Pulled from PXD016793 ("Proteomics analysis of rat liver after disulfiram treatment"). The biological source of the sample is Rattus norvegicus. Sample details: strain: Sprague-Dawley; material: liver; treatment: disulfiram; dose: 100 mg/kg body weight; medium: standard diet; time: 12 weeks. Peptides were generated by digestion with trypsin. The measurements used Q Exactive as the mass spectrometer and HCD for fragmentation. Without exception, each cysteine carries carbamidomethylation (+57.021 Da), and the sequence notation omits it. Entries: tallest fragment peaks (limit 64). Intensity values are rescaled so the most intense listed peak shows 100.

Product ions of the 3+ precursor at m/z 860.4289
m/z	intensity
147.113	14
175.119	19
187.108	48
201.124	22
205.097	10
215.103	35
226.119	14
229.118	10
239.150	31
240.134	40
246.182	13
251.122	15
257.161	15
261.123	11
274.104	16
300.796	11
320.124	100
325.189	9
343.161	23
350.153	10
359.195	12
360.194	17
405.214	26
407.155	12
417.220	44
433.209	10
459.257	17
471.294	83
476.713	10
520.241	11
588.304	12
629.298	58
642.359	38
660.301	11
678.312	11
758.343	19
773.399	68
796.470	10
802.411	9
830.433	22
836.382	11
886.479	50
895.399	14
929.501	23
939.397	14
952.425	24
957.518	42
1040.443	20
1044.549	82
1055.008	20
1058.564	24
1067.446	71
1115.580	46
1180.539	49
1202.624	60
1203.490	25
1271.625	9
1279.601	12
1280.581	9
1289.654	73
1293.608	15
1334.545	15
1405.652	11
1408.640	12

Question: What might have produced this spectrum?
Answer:
1) DVQKPYVVELEVLDGHEPDGGQR (confidence 0.99)

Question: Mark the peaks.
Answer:
175.119,y1
187.108,a2
215.103,b2
343.161,b3
360.194,y3
417.220,y4
459.257,internal PYVV
476.713,y9^2
588.304,internal PYVVE
629.298,y6
758.343,y7
830.433,b7
895.399,y8
929.501,b8
952.425,y9
1055.008,y19^2
1058.564,b9
1067.446,y10
1180.539,y11
1279.601,y12
1408.640,y13